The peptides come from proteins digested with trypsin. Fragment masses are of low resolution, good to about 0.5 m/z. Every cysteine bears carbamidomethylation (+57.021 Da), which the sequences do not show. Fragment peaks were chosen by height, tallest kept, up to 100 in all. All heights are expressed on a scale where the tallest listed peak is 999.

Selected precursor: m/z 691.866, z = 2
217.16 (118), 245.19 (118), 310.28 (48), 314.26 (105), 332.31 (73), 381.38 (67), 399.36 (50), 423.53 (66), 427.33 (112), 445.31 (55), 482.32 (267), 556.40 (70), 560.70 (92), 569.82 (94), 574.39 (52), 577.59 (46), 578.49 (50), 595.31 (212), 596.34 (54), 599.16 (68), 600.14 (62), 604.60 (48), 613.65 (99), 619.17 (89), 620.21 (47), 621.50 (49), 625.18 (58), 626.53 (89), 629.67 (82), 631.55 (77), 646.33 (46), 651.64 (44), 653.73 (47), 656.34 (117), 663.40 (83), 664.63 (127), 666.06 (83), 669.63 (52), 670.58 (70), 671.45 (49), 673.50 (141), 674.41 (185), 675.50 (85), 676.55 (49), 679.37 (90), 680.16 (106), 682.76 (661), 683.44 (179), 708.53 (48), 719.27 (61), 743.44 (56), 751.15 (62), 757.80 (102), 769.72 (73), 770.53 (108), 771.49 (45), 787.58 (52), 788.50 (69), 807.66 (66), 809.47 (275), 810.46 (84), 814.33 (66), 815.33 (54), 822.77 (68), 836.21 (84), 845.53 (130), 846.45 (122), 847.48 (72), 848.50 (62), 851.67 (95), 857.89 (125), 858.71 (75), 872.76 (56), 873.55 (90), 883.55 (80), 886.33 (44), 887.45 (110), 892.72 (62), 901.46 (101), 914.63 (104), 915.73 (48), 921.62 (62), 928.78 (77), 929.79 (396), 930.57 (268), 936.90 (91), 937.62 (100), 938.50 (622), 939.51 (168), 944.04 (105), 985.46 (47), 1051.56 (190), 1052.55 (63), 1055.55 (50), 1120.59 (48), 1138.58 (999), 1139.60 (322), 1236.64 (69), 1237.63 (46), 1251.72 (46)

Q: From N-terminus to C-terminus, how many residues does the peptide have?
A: 12 residues long.

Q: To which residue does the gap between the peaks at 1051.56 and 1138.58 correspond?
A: The match is serine (S): gap 87.02, residue mass 87.03.

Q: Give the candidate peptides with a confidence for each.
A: MLSIEDVITAYK - firm, 99%

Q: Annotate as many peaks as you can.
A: 310.28 -> y(2) | 482.32 -> y(4) | 595.31 -> y(5) | 809.47 -> y(7) | 938.50 -> y(8) | 1051.56 -> y(9) | 1138.58 -> y(10) | 569.82 -> y(10)^2+ | 1251.72 -> y(11) | 626.53 -> y(11)^2+ | 245.19 -> b(2) | 332.31 -> b(3) | 445.31 -> b(4) | 574.39 -> b(5) | 788.50 -> b(7) | 901.46 -> b(8) | 1236.64 -> b(11) | 1120.59 -> y(10)-H2O | 314.26 -> b(3)-H2O | 427.33 -> b(4)-H2O | 556.40 -> b(5)-H2O | 883.55 -> b(8)-H2O | 1055.55 -> b(10)-H2O | 217.16 -> a(2) | 682.76 -> precursor-H2O^2+ | 596.34 -> y(5) 13C | 810.46 -> y(7) 13C | 939.51 -> y(8) 13C | 1052.55 -> y(9) 13C | 1139.60 -> y(10) 13C | 1237.63 -> b(11) 13C

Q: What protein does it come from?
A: Thioredoxin domain-containing protein (A0A8W8HSJ8), residues 525 to 536; it is shared, with other genes numbering 1.

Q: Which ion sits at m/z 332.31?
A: m/z 332.31 is due to b(3), that is, the first 3 residues (MLS), charge 1+.

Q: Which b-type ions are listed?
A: b2, b3, b4, b5, b7, b8 and b11.